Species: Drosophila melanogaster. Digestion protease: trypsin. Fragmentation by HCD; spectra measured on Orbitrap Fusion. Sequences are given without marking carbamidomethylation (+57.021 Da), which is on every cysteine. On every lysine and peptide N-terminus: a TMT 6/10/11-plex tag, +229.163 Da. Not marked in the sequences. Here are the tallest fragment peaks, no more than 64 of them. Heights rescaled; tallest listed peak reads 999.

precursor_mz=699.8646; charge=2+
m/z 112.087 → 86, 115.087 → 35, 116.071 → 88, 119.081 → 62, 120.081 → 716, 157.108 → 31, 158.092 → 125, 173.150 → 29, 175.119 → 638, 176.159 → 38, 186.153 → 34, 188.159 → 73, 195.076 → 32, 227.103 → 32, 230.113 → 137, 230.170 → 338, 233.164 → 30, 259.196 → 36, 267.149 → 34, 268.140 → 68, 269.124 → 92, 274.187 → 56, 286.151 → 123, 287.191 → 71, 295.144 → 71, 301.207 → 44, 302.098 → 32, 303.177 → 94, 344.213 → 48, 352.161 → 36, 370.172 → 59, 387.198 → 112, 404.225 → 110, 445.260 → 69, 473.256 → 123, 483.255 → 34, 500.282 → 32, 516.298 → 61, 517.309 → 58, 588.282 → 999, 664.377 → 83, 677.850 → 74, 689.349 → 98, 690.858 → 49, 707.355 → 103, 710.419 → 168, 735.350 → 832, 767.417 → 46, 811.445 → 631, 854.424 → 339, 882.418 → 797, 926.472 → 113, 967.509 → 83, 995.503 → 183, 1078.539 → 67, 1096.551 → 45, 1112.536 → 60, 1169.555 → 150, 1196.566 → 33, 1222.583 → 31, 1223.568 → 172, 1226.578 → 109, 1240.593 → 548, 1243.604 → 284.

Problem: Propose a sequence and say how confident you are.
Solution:
1. GGEDFFITQR [99%]

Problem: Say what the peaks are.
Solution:
588.282	b4
735.350	b5
882.418	b6
120.081	F immonium
175.119	y1
811.445	y6
854.424	a6
230.170	intact tag
995.503	b7
230.113	internal TQ
158.092	y1-NH3
286.151	y2-NH3
473.256	b3
926.472	y7
387.198	y3-NH3
404.225	y3
707.355	a5
303.177	y2
112.087	R-NH3 immonium
967.509	a7
664.377	y5
295.144	internal FF
287.191	b1
445.260	a3
1078.539	b8-H2O
1112.536	y9
517.309	y4
690.858	precursor-H2O++
344.213	b2
1096.551	b8
259.196	a1
267.149	internal FF-CO
500.282	y4-NH3
302.098	internal GED
157.108	y1-H2O